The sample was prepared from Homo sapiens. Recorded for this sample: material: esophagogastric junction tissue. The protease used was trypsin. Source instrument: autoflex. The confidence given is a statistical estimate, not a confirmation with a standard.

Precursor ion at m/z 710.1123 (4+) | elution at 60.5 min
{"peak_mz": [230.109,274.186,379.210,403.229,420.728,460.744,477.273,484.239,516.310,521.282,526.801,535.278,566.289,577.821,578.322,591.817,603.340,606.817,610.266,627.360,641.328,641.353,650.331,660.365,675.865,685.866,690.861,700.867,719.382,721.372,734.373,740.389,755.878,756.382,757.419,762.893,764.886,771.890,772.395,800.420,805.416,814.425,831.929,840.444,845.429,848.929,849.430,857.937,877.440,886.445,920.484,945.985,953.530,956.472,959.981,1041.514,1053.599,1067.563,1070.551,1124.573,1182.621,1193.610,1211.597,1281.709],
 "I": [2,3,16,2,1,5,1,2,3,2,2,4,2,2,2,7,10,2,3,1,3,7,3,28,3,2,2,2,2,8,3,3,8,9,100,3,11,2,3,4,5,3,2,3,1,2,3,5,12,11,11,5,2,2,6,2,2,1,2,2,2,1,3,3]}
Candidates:
1. TAPTSTIAPGVVM(ox)ASSPALPTQPAEEAAR	60%
Observed mass: 2836.420 Da
Peak labels: y(11)++ at 591.817, y(10)++ at 535.278, b(9) at 840.444, y(13)++ at 675.865, y(15)++ at 762.893, y(14)++ at 719.382, y(11) at 1182.621